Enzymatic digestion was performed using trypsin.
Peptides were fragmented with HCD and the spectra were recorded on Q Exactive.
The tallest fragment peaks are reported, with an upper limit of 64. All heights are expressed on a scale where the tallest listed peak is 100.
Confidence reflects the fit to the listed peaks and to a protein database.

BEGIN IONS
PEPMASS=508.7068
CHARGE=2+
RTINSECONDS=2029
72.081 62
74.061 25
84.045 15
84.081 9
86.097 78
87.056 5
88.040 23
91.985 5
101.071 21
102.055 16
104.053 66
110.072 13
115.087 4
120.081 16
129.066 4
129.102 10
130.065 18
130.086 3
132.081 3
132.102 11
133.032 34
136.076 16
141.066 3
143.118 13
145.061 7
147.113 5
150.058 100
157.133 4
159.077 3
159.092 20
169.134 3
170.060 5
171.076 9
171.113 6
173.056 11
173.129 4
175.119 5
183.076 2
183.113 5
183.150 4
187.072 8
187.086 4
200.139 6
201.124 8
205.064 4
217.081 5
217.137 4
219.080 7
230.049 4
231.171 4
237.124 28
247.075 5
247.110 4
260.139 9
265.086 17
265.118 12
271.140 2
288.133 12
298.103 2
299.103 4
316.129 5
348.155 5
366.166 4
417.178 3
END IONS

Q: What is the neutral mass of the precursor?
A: (m/z − 1.00728) × 2 = 1015.399 Da.

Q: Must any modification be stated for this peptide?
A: The answer is no.

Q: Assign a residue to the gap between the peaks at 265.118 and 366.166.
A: The difference is 101.048, which corresponds to threonine (T), residue mass 101.048.

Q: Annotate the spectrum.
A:
mz,ion
150.058,y1 +M
265.086,y2 +D
265.118,b2 +TY
366.166,b3 +T
247.075,y2-H2O
247.110,b2-H2O
348.155,b3-H2O
74.061,a1
237.124,a2
417.178,internal TWE
84.045,E-H2O immonium
88.040,D immonium
102.055,E immonium
104.053,M immonium
136.076,Y immonium
159.092,W immonium

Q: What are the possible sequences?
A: TYTWEADM
Est. probability: 90%

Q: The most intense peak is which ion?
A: m/z 150.058, ion y1, the last residue (M), charge 1+.

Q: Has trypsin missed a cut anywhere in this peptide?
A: None were missed.

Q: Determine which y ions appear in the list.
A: y1 and y2.

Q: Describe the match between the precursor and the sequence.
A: Against the calculated m/z of 508.7051, the error is +3.3 ppm.